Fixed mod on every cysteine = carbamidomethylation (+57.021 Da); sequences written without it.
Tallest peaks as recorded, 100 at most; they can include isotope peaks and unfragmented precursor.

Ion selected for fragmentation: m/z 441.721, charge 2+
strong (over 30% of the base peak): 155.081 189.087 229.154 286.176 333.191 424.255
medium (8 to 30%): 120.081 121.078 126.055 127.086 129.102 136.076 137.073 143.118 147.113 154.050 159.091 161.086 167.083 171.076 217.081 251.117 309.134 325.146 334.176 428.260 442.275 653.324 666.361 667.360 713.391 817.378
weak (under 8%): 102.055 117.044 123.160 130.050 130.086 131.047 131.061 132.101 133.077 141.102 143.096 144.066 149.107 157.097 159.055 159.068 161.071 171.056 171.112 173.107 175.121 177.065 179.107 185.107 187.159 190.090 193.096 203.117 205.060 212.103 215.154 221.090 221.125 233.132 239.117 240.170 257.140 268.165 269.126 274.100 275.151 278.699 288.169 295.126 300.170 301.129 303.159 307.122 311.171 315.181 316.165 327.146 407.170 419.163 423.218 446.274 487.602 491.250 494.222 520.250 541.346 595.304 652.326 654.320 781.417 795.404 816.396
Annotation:
m/z 147.11: y1 +K
m/z 333.19: y2 +W
m/z 446.27: y3 +I
m/z 666.36: y5 +GY
m/z 795.40: y6 +E
m/z 217.08: b2 +SE
m/z 274.10: b3 +G
m/z 129.10: y1-H2O
m/z 130.09: y1-NH3
m/z 315.18: y2-H2O
m/z 316.17: y2-NH3
m/z 189.09: a2
m/z 334.18: GYI internal
m/z 102.06: Imm-E
m/z 136.08: Imm-Y
m/z 159.09: Imm-W
m/z 190.09: a2 M+1
m/z 667.36: y5 M+1
ID: SEGYIWK
Estimated confidence: confident, 99%
Calculated mass: 881.4283 Da
Explained intensity: 24%
Bonds covered: 6 of 6
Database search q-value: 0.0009
Protein: Glucose-6-phosphate 1-dehydrogenase (LOC112276726, A0A2K1IG21)
Neutral mass: 881.427 Da
Order not fixed by the main ion series: none

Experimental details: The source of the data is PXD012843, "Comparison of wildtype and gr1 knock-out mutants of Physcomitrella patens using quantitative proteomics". Derived from Physcomitrium patens. Recorded for this sample: material: protonema; treatment: high light; time: 1 h; mixed genotypes: wild type background (plastid roGFP2 sensor line) and gr1 knockout. The digesting enzyme was trypsin. Data were collected with HCD fragmentation on Q Exactive.